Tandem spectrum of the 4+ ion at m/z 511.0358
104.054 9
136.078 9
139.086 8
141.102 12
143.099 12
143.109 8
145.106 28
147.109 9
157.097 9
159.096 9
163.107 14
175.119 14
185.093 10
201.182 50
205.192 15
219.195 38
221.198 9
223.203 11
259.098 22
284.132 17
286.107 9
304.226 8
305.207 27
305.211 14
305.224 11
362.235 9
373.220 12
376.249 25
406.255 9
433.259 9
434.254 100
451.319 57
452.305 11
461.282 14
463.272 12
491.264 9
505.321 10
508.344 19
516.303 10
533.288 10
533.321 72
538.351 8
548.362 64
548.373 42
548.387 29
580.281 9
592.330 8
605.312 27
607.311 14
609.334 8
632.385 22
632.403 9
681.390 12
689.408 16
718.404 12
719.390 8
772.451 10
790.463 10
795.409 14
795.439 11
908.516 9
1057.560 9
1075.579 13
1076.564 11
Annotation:
451.319 → y1
548.373 → y2
434.254 → b1
533.321 → b2
632.385 → b3
689.408 → b4
790.463 → b5
795.439 → y13-H2O++
772.451 → b5-H2O
1075.579 → b8-H2O
406.255 → a1
505.321 → a2
104.054 → imm M
305.211 → tag ion
Candidate peptides:
* (+304.21)-EVVGTTDSVMGLPK(+304.21), probability 0.99
Formula: C75[13C]14H153N21[15N]2O28S
Matched intensity: 35%
Precursor neutral mass: 2040.114 Da
Order taken from the database: T6-L12

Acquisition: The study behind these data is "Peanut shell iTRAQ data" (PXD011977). Organism of origin: Arachis hypogaea. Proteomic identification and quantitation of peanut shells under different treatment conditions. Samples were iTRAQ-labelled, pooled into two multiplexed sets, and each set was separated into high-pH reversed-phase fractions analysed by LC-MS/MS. Sample conditions: run type: fraction series; material: shell; extract: high-pH reversed-phase peptide fraction; itraq channels: mixed treatment conditions. The digest was prepared with trypsin. The instrument in this experiment was TripleTOF 5600.